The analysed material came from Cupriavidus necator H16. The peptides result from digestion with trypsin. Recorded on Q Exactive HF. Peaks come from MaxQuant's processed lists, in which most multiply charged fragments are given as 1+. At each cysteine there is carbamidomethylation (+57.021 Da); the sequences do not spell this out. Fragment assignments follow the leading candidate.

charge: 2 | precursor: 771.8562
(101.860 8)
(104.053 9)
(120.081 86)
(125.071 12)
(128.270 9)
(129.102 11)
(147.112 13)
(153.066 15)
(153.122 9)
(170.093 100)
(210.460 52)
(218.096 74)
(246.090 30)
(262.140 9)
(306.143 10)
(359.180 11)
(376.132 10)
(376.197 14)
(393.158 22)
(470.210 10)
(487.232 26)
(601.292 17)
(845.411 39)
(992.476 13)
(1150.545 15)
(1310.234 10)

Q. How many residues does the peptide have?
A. Number of residues: 13.

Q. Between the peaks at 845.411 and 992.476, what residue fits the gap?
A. The interval measures 147.065 and matches phenylalanine (F), residue mass 147.068.

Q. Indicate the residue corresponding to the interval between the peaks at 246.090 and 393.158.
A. The residue mass of phenylalanine (F) is 147.068, which matches the gap of 147.068.

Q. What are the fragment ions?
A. 147.112 y1, 262.140 y2, 601.292 y5, 845.411 y7, 992.476 y8, 1150.545 y10, 246.090 b2, 393.158 b3, 129.102 y1-H2O, 376.132 b3-NH3, 218.096 a2, 306.143 int. FGT, 487.232 int. PFNQ, 104.053 M immonium, 120.081 F immonium

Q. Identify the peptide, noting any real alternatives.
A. NMFGTFPFNQPDK
ID confidence: 0.99

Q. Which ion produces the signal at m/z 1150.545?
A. The signal at m/z 1150.545 corresponds to y10, namely the last 10 residues (GTFPFNQPDK), charge 1+.

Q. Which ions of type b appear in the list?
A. b2 and b3.

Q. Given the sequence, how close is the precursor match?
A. Error +0.4 ppm vs. calculated m/z 771.8559.

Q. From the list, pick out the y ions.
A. y1, y2, y5, y7, y8 and y10.